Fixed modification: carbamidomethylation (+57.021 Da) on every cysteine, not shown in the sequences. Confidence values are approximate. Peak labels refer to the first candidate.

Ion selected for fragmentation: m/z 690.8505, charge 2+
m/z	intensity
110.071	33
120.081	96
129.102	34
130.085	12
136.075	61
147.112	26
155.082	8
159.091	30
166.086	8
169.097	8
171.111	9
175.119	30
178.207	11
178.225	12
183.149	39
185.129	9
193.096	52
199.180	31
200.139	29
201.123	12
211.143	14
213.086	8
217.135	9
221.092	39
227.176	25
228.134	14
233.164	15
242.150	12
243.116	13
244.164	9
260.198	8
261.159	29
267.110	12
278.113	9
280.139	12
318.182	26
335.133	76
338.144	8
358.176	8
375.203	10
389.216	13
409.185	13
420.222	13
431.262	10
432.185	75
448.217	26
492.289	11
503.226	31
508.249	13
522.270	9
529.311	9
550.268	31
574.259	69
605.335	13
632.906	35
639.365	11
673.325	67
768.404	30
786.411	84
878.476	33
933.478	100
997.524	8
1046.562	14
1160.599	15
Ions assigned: 166.086 is y1 +F | 432.185 is y3 +HE | 503.226 is y4 +A | 574.259 is y5 +A | 673.325 is y6 +V | 786.411 is y7 +L | 933.478 is y8 +F | 1046.562 is y9 +L | 1160.599 is y10 +N | 221.092 is b2 +GY | 335.133 is b3 +N | 448.217 is b4 +L | 878.476 is b8 | 768.404 is y7-H2O | 193.096 is a2 | 420.222 is a4 | 171.111 is internal VA | 200.139 is internal NL-CO | 228.134 is internal NL | 233.164 is internal LF-CO | 242.150 is internal VAA | 261.159 is internal LF | 267.110 is internal HE | 278.113 is internal YN | 280.139 is internal AAH | 338.144 is internal AHE | 375.203 is internal NLF | 409.185 is internal AAHE | 431.262 is internal FLVA | 110.071 is imm H | 120.081 is imm F | 136.075 is imm Y
Sequence: GYNLFLVAAHEF (near certain)
Molecular formula: C67H93N15O17
Monoisotopic mass: 1379.6874 Da
Bonds covered: 9 of 11
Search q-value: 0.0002
Measured neutral mass: 1379.686 Da
Residues whose order the peaks leave open: G1-Y2, H10-E11

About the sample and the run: Sample details: run type: standard; material: synthetic tryptic peptide pool. Instrument used: Orbitrap Fusion ETD. Fragmentation used: HCD. Origin: chemical peptide synthesis.